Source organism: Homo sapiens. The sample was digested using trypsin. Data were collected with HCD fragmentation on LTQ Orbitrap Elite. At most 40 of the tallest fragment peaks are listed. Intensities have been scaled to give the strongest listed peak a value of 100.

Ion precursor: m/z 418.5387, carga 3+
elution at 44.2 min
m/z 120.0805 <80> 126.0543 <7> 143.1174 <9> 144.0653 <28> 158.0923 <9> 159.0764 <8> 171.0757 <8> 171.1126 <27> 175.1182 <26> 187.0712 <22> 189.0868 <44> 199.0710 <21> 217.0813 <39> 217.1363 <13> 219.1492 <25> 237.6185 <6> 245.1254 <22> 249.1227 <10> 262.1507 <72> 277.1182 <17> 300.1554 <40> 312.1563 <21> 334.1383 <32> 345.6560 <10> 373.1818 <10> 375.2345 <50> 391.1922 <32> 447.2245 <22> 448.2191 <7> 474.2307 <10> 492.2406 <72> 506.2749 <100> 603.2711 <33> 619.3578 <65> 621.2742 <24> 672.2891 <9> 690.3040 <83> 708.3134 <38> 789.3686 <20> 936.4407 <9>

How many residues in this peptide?
11 residues long.

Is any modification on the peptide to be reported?
No, none.

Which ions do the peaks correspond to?
- y1 +R, 175.1182
- y2 +S, 262.1507
- y3 +E, 391.1922
- y4 +T, 492.2406
- y5 +E, 621.2742
- y6 +S, 708.3134
- b2 +LG, 171.1126
- b3 +E, 300.1554
- b4 +F, 447.2245
- y1-NH3, 158.0923
- y2-NH3, 245.1254
- y3-H2O, 373.1818
- y4-H2O, 474.2307
- y4-H2O(2+), 237.6185
- y5-H2O, 603.2711
- y6-H2O, 690.3040
- y6-H2O(2+), 345.6560
- y7-H2O, 789.3686
- y8-H2O, 936.4407
- a2, 143.1174
- int. GE-CO, 159.0764
- int. GE, 187.0712
- int. SE-CO, 189.0868
- int. SE-H2O, 199.0710
- int. SE, 217.0813
- int. EF-CO, 249.1227
- int. EF, 277.1182
- int. GEF, 334.1383
- immonium F, 120.0805

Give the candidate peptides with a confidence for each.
{"LGEFVSETESR": "confident, 99%"}

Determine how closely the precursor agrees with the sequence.
The m/z should be 418.5385 in theory, so the error is +0.6 ppm.

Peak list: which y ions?
y1, y2, y3, y4, y5 and y6.

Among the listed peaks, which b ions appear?
b2, b3 and b4.